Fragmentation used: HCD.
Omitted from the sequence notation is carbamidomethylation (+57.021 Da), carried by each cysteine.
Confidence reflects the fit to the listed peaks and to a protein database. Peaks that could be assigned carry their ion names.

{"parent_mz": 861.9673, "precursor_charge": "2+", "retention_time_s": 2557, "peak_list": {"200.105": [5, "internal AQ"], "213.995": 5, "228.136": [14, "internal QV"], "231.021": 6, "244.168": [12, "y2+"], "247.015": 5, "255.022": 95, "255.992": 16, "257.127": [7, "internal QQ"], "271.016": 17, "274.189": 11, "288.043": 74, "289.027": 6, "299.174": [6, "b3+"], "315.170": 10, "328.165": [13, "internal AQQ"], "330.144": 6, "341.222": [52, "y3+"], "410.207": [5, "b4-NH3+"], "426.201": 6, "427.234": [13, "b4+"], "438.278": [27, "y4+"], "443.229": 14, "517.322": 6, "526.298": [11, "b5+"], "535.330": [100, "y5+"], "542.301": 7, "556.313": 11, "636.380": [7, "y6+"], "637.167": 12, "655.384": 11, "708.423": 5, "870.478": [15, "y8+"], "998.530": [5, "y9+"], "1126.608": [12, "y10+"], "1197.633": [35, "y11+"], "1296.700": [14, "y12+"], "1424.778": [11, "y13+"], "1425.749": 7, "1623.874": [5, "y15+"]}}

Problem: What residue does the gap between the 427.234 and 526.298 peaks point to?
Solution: The gap amounts to 99.064; the matching residue is valine (V) at residue mass 99.068.

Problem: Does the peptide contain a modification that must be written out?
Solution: None to report.

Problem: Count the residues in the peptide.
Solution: 16 residues in total.

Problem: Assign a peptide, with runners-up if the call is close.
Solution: VAQQVAQQYATPPPPK 0.99

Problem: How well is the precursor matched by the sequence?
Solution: The error is +5.8 ppm, given a calculated m/z of 861.9623.

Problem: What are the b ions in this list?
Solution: b3, b4 and b5.

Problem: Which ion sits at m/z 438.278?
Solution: m/z 438.278: y4+, the last 4 residues (PPPK), charge 1+.